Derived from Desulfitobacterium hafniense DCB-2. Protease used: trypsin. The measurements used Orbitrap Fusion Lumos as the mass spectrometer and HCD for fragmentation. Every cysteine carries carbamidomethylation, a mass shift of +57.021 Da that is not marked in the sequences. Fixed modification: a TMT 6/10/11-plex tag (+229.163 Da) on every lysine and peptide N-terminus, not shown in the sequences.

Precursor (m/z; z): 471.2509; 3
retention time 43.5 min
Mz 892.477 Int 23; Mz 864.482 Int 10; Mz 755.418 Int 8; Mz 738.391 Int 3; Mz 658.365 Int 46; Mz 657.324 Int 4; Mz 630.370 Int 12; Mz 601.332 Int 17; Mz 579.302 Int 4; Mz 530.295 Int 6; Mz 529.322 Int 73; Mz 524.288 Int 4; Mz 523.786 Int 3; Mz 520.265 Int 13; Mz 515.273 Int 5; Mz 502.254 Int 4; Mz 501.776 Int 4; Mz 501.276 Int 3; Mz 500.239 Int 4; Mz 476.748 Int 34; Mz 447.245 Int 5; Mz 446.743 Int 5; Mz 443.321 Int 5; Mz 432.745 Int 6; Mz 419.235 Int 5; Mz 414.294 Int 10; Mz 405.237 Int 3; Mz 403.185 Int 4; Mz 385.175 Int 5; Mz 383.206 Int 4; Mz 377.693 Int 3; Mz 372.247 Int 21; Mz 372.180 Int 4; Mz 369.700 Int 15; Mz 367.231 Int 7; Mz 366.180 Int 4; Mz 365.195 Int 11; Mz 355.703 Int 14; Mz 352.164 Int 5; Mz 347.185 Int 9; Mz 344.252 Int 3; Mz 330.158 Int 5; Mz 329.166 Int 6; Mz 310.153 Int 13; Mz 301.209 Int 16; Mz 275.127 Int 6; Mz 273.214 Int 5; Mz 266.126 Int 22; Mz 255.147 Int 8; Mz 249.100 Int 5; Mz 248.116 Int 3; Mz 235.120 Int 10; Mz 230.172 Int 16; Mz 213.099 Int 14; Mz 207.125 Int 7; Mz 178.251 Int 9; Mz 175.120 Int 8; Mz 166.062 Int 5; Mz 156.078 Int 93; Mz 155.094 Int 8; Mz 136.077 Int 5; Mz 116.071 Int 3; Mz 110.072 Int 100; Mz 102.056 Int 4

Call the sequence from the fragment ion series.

The precursor at m/z 471.2509, charge 3+, has a neutral mass of 1410.731 Da.

y series (read from the C-terminus; start 19.018, water plus a proton):
y1 156.078: +137.060 = H
y2 255.147: +99.069 = V
y3 383.206: +128.059 = Q
y4 520.265: +137.059 = H
y5 657.324: +137.059 = H
Mass difference, last y ion to MH+: 754.41 = a gap (residues unknown)

The b series goes from the N-terminus, and its starting value is a proton (1.007):
b1 301.209: +300.202 = A with the terminal +229.16
b2 414.294: +113.085 = L/I
b3 529.322: +115.028 = D
b4 658.365: +129.043 = E
b5 755.418: +97.053 = P
b6 892.477: +137.059 = H

The peptide comes out as ALDEPHHQVH, calculated mass 1410.721 Da. The mass differences alone cannot distinguish L from I.

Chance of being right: 99%
Peaks accounted for: 156.078 [y1], 255.147 [y2], 383.206 [y3], 520.265 [y4], 657.324 [y5], 329.166 [y5++], 377.693 [y6++], 301.209 [b1], 414.294 [b2], 529.322 [b3], 658.365 [b4], 755.418 [b5], 892.477 [b6], 446.743 [b6++], 515.273 [b7++], 579.302 [b8++], 365.195 [y3-H2O], 366.180 [y3-NH3], 502.254 [y4-H2O], 273.214 [a1], 630.370 [a4], 864.482 [a6], 207.125 [internal-PH-CO], 235.120 [internal-PH], 266.126 [internal-HQ], 275.127 [internal-HH], 372.180 [internal-PHH], 403.185 [internal-HHQ], 500.239 [internal-PHHQ], 102.056 [immonium E], 110.072 [immonium H], 230.172 [whole tag], 447.245 [b6++ 13C]